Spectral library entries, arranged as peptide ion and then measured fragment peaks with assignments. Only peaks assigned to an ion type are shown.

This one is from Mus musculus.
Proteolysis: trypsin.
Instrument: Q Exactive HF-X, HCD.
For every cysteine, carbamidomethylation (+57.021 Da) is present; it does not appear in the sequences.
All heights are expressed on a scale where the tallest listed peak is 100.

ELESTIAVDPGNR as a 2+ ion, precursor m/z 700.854
102.056 8.1 = a(1)
175.120 7.3 = y(1)
199.071 3.0 = int ES-H2O
215.139 21.2 = a(2)
217.082 3.0 = int ES
225.124 10.6 = b(2)-H2O
243.134 23.7 = b(2)
354.166 11.8 = b(3)-H2O
372.178 5.7 = b(3)
426.209 3.5 = y(4)-NH3
441.201 3.2 = b(4)-H2O
443.237 100.0 = y(4)
542.243 7.5 = b(5)-H2O
558.263 12.8 = y(5)
655.327 4.3 = b(6)-H2O
657.330 14.0 = y(6)
728.369 44.6 = y(7)
841.455 17.7 = y(8)
942.502 8.9 = y(9)
1029.534 13.1 = y(10)
1158.580 6.3 = y(11)
Confidence: high

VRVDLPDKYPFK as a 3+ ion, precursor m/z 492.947
120.081 42.8 = F immonium
129.103 100.0 = y(1)-H2O
130.086 33.2 = y(1)-NH3
136.076 37.1 = Y immonium
147.113 45.7 = y(1)
294.182 13.6 = y(2)
391.237 27.2 = y(3)
447.741 24.6 = y(7)²⁺
470.273 81.2 = b(4)
543.805 12.8 = b(9)²⁺
554.299 16.2 = y(4)
583.357 48.7 = b(5)
795.432 17.8 = b(7)
797.427 12.2 = y(6)
894.475 8.8 = y(7)
Confidence: high

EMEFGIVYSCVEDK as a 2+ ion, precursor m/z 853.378
102.055 24.1 = a(1)
104.053 5.4 = M immonium
120.081 38.2 = F immonium
129.103 17.3 = y(1)-H2O
136.076 20.3 = Y immonium
147.113 10.2 = y(1)
171.114 7.1 = int GI
233.096 40.2 = a(2)
243.080 30.6 = b(2)-H2O
249.125 6.4 = int EF-CO
259.109 9.1 = int EF-H2O
261.091 35.5 = b(2)
262.141 13.7 = y(2)
277.118 12.8 = int EF
318.184 8.0 = int FGI
334.140 14.9 = int EFG
372.122 32.4 = b(3)-H2O
373.177 12.1 = y(3)-H2O
390.133 29.3 = b(3)
391.186 13.1 = y(3)
490.251 11.4 = y(4)
519.195 13.9 = b(4)-H2O
576.210 34.0 = b(5)-H2O
594.222 9.9 = b(5)
650.278 13.4 = y(5)
689.304 6.3 = b(6)-H2O
707.304 9.4 = b(6)
737.313 39.7 = y(6)
900.379 83.3 = y(7)
999.444 100.0 = y(8)
1112.527 20.8 = y(9)
1169.552 58.2 = y(10)
1316.619 28.1 = y(11)
Confidence: high